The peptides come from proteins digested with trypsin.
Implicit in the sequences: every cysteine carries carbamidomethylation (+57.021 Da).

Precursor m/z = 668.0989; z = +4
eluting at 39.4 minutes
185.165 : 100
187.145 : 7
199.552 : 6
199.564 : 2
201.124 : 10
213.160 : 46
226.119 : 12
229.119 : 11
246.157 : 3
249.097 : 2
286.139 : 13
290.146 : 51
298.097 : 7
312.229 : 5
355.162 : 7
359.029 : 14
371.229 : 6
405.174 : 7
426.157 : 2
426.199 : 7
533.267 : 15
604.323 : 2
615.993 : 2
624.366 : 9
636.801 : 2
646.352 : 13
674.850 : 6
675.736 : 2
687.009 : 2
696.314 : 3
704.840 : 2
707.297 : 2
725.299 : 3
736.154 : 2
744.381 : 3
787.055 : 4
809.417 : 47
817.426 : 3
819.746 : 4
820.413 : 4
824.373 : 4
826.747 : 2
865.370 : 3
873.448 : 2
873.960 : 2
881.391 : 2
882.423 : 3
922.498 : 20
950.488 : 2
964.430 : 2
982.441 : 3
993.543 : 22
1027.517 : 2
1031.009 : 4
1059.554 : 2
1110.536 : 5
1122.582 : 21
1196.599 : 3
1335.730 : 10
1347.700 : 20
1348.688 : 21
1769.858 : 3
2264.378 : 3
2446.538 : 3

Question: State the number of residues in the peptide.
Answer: Residues: 23.

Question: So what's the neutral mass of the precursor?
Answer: The calculation (m/z − 1.00728) × 4 returns 2668.366 Da.

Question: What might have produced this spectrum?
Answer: VIVEGICHQGTKPQEAIYIKDDR, 99%

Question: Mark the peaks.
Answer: 185.165 a2, 201.124 internal VE-CO, 213.160 b2, 226.119 internal PQ, 229.119 internal VE, 286.139 internal VEG, 290.146 y2, 298.097 internal CH, 312.229 b3, 355.162 internal PQE, 405.174 y3, 426.157 internal CHQ, 426.199 internal PQEA, 533.267 y4, 646.352 y5, 687.009 y17³⁺, 809.417 y6, 817.426 y14²⁺, 819.746 y21³⁺, 922.498 y7, 993.543 y8, 1122.582 y9, 1347.700 y11